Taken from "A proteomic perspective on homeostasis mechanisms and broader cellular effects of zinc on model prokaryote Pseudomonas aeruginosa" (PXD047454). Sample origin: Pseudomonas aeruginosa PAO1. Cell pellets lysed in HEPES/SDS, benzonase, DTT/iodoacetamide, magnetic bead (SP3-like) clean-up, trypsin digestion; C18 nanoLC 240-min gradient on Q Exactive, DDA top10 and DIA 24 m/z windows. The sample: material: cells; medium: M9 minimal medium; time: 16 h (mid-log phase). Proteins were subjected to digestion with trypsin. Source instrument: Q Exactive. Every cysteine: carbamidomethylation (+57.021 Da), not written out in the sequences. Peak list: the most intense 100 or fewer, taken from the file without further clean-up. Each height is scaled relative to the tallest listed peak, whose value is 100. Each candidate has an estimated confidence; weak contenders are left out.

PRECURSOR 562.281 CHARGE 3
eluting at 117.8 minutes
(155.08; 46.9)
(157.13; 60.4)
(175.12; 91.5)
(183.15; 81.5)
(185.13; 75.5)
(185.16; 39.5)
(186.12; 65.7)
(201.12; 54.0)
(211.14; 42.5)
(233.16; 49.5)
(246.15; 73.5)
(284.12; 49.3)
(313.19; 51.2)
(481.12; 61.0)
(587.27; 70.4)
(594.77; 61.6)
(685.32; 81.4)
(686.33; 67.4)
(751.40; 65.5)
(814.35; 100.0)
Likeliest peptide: LAQALTAAMEGVGHCR 90%
Mods: only the fixed ones | Chemical formula: C69H117N23O22S2 | Theoretical neutral mass: 1683.8185 Da | Share of listed intensity explained: 46% | Bonds covered: 6 of 15 | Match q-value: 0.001
What each peak is:
mz,ion
175.12,y1+
685.32,y6+
814.35,y7+
594.77,y11++
185.13,b2+
313.19,b3+
157.13,a2+
686.33,y6+ iso1